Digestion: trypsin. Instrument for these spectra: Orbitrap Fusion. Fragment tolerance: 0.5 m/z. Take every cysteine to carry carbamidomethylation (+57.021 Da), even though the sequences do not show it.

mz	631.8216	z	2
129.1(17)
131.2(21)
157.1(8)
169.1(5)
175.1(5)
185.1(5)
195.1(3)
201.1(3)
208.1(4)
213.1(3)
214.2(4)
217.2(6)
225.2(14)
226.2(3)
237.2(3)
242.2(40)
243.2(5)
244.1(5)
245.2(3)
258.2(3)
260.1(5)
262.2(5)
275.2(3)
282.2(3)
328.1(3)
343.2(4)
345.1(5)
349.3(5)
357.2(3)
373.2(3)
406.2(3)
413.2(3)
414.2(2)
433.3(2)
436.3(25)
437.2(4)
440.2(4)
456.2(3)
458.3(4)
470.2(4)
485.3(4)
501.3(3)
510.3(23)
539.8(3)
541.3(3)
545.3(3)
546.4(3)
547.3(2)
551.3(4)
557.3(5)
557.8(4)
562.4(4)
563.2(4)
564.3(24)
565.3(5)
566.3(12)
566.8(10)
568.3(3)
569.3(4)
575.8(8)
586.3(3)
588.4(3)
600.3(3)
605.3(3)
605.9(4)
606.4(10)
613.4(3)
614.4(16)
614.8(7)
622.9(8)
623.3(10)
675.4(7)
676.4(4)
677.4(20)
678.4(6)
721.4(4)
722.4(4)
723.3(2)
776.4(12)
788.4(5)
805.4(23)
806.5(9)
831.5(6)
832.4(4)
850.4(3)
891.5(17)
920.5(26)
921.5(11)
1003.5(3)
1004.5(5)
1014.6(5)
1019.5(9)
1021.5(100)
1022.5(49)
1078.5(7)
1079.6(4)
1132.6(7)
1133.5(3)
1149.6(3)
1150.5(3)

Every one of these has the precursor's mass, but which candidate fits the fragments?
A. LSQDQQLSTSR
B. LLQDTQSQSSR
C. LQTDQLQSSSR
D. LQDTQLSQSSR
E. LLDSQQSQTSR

C, namely LQTDQLQSSSR. Series b and y, matched ions: 6 for A, 7 for B, 15 for C, 13 for D and 5 for E.

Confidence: secure
Peak assignments: y1-H2O at 157.1 | y1 at 175.1 | a2 at 214.2 | b2-NH3 at 225.2 | b2 at 242.2 | y2 at 262.2 | b3 at 343.2 | y3 at 349.3 | y4 at 436.3 | y4 isotope at 437.2 | b4-H2O at 440.2 | b4 at 458.3 | y5 at 564.3 | y5 isotope at 565.3 | y10-H2O++ at 566.3 | b5-H2O at 568.3 | b5-NH3 at 569.3 | b5 at 586.3 | parent-H2O++ at 622.9 | y6 at 677.4 | y6 isotope at 678.4 | y7-NH3 at 788.4 | y7 at 805.4 | y7 isotope at 806.5 | y8 at 920.5 | y8 isotope at 921.5 | y9-H2O at 1003.5 | y9-NH3 at 1004.5 | y9 at 1021.5 | y9 isotope at 1022.5 | y10-NH3 at 1132.6 | y10-NH3 isotope at 1133.5 | y10 at 1149.6 | y10 isotope at 1150.5